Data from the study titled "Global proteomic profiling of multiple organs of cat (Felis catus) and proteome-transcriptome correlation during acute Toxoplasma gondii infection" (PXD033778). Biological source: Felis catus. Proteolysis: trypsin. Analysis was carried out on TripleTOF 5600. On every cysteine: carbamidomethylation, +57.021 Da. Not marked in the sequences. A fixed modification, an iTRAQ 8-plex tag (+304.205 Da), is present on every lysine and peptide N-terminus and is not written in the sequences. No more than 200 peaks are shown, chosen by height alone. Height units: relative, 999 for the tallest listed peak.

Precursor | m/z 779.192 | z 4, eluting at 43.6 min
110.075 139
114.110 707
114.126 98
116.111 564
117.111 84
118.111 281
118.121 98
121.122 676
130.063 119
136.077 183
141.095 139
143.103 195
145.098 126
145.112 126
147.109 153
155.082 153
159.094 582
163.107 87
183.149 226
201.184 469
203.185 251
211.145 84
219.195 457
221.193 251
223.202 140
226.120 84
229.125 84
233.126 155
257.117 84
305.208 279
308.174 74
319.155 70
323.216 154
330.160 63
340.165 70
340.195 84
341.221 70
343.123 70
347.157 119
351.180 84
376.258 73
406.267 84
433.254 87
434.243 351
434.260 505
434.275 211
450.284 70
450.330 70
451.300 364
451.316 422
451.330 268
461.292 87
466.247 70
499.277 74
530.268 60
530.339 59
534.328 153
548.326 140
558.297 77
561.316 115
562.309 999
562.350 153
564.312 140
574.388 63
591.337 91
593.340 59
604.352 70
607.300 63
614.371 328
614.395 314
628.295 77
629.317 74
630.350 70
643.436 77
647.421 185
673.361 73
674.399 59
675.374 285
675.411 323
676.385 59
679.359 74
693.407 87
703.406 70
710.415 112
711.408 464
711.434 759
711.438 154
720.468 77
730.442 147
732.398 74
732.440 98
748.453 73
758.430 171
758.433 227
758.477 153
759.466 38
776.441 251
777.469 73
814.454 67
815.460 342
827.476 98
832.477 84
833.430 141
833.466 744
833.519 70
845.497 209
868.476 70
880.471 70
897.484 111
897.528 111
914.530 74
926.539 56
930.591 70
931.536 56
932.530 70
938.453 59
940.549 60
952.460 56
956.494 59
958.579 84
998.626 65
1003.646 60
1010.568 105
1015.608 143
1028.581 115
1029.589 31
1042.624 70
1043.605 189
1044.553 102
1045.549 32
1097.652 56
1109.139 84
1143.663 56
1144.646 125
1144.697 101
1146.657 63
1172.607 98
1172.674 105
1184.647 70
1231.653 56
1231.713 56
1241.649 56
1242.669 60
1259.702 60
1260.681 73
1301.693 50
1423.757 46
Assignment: EQITGPLESPIKDSLWPYK
Match confidence: confident, 99%
Not ruled out: -
Formula: C123[13C]21H229N32[15N]3O40
Monoisotopic mass: 3112.7577 Da
Share of listed intensity explained: 40%
From protein: Deoxynucleoside triphosphate triphosphohydrolase SAMHD1 (SAMHD1, A0ABI8AJ15)
Position in protein: 270-288
Precursor neutral mass: 3112.739 Da
Fragment ions:
  114.110 reporter ion
  116.111 reporter ion
  117.111 reporter ion
  118.111 reporter ion
  118.121 reporter ion
  121.122 reporter ion
  136.077 Imm-Y
  159.094 Imm-W
  406.267 a1
  434.260 b1
  451.316 y1
  534.328 a2
  562.309 b2
  614.371 y2
  675.411 b3
  711.434 y3
  748.453 a4
  758.433 b4-H2O
  776.441 b4
  814.454 y8-NH3++
  815.460 b5-H2O
  833.466 b5
  880.471 y4-NH3
  897.528 y4
  1015.608 a7
  1043.605 b7
  1109.139 b15++
  1241.649 b9-H2O
  1242.669 b9-NH3
  1259.702 b9